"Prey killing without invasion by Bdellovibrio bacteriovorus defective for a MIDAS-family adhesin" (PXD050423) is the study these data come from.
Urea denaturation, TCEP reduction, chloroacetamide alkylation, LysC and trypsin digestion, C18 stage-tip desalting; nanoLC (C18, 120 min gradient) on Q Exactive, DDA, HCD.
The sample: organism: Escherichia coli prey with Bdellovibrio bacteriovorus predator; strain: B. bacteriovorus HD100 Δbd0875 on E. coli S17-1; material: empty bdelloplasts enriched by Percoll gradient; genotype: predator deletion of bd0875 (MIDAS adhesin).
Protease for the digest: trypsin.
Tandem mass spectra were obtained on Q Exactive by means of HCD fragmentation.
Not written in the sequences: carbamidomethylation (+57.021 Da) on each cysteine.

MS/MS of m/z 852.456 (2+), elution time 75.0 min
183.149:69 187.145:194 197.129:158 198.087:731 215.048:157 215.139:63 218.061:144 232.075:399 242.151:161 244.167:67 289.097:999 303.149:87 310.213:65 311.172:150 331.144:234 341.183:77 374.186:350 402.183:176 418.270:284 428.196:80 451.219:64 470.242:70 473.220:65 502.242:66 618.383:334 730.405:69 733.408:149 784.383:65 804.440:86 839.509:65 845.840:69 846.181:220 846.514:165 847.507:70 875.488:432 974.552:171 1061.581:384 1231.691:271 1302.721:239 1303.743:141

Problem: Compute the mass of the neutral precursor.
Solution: The expression (m/z − 1.00728) × 2 evaluates to 1702.897 Da.

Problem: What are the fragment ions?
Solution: int. CG (218.061); b2 (232.075); int. GIA (242.151); b3 (289.097); int. CGI (331.144); a4 (374.186); b4 (402.183); y4 (418.270); b5 (473.220); y6 (618.383); y7 (733.408); y8 (804.440); y9 (875.488); y10 (974.552); y11 (1061.581); y13 (1231.691); y14 (1302.721)

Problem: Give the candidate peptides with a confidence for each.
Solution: ACGIAGLSVAADSLSAIK - 99%

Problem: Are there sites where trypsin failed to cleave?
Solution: No.

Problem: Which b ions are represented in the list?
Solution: b2, b3, b4 and b5.

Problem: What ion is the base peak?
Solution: m/z 289.097 corresponds to b3, i.e. the first 3 residues (ACG), charge 1+.

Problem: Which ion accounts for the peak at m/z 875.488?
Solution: m/z 875.488 is due to y9, that is, the last 9 residues (AADSLSAIK), charge 1+.